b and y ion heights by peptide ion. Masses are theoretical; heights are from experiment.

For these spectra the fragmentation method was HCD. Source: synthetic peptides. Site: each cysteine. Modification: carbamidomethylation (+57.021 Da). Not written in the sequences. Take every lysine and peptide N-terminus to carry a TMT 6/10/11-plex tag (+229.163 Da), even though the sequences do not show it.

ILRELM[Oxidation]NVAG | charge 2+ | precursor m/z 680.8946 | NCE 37
147.076	30	y2+
246.145	8	y3+
343.254	34	b1+
360.188	2	y4+
427.787	24	b5++
456.338	16	b2+
501.304	22	b6++
558.326	100	b7++
607.860	62	b8++
643.379	30	b9++
741.482	6	b4+
854.566	8	b5+
1001.602	2	b6+
1018.535	4	y9+
1115.644	6	b7+

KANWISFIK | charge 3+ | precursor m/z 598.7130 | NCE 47
294.218	13	b1++
329.736	18	b2++
376.276	62	y1+
386.758	100	b3++
479.797	31	b4++
489.360	24	y2+
536.339	11	b5++
579.855	10	b6++
587.428	10	b1+
636.428	9	y3+
658.465	4	b2+
723.460	24	y4+
772.508	17	b3+
836.544	5	y5+
958.587	4	b4+
1022.624	1	y6+
1071.672	1	b5+
1158.703	1	b6+

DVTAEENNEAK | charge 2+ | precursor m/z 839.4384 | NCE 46
345.197	100	b1+
376.276	21	y1+
444.266	27	b2+
447.313	15	y2+
545.313	26	b3+
576.355	4	y3+
616.350	15	b4+
690.398	4	y4+
745.393	15	b5+
804.441	2	y5+
874.436	5	b6+
988.478	2	b7+

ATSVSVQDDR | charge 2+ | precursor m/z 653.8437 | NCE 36
175.119	56	y1+
290.146	100	y2+
301.207	20	b1+
402.255	9	b2+
405.173	4	y3+
489.287	15	b3+
533.231	3	y4+
588.355	21	b4+
632.300	3	y5+
675.387	29	b5+
719.332	7	y6+
774.456	14	b6+
818.400	4	y7+
902.514	8	b7+
905.432	8	y8+
1006.480	17	y9+
1017.541	40	b8+
1132.568	19	b9+

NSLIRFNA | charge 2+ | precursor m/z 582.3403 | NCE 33
204.098	22	y2+
344.213	42	b1+
351.166	13	y3+
407.261	93	b5++
431.245	25	b2+
480.795	22	b6++
507.267	12	y4+
537.817	79	b7++
544.329	100	b3+
620.352	10	y5+
657.413	73	b4+
733.436	15	y6+
820.468	37	y7+

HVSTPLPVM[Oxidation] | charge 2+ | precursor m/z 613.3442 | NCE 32
166.053	37	y1+
265.122	12	y2+
327.692	2	b4++
362.174	82	y3+
367.229	13	b1+
376.219	2	b5++
432.761	9	b6++
466.298	17	b2+
475.258	1	y4+
481.287	9	b7++
530.821	9	b8++
553.330	10	b3+
572.311	4	y5+
654.377	33	b4+
751.430	5	b5+
864.514	100	b6+
961.567	1	b7+
1060.635	8	b8+

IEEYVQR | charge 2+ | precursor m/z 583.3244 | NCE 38
175.119	93	y1+
303.178	10	y2+
343.254	25	b1+
402.246	6	y3+
472.297	29	b2+
565.309	35	y4+
601.339	100	b3+
694.352	25	y5+
764.403	98	b4+
823.394	34	y6+
863.471	37	b5+

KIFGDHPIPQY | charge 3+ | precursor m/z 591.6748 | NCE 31
310.140	5	y2+
407.193	50	y3+
510.318	50	b5++
578.848	100	b6++
587.428	1	b1+
627.374	39	b7++
683.916	45	b8++
1019.629	11	b5+
1156.688	7	b6+

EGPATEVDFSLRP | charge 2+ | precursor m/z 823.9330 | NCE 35
116.071	8	y1+
272.172	5	y2+
359.213	54	b1+
385.256	5	y3+
416.234	25	b2+
472.288	5	y4+
584.324	10	b4+
619.356	100	y5+
685.372	6	b5+
734.383	5	y6+
766.401	38	b12++
814.414	28	b6+
833.452	15	y7+
913.483	11	b7+
962.494	6	y8+
1028.510	70	b8+
1063.542	5	y9+
1134.579	5	y10+
1175.578	10	b9+
1231.632	12	y11+
1262.610	8	b10+
1288.653	35	y12+

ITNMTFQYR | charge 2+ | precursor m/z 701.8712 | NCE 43
175.119	100	y1+
338.182	20	y2+
343.254	54	b1+
444.302	22	b2+
466.241	7	y3+
558.345	74	b3+
613.309	10	y4+
689.385	36	b4+
714.357	6	y5+
790.433	21	b5+
845.397	5	y6+
937.501	4	b6+
959.440	3	y7+
1060.488	5	y8+
1065.560	3	b7+

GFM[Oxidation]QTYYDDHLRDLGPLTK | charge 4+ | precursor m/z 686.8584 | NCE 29
344.234	21	y4++
376.276	54	y1+
434.260	25	b2+
460.284	8	y10+++
477.323	67	y2+
564.851	8	y8++
581.295	33	b3+
590.407	25	y3+
591.323	12	y13+++
621.393	17	y9++
629.956	4	b13+++
645.677	8	y14+++
689.922	42	y10++
709.354	21	b4+
719.009	8	b16+++
744.482	17	y5+
747.435	42	y11++
752.324	8	b10++
804.949	58	y12++
810.402	29	b5+
886.481	100	y13++
944.430	4	b13++
968.012	62	y14++
972.593	4	y7+
973.465	17	b6+
1000.972	4	b14++
1018.536	21	y15++
1029.483	25	b15++
1366.582	4	b9+

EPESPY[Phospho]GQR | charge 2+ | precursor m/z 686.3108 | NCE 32
175.119	20	y1+
303.178	2	y2+
359.213	100	b1+
507.208	8	y8++
585.308	25	b3+
672.340	24	b4+
700.281	12	y5+
787.313	22	y6+
916.356	1	y7+
1012.423	5	b6+
1013.409	76	y8+
1069.444	2	b7+
1197.503	11	b8+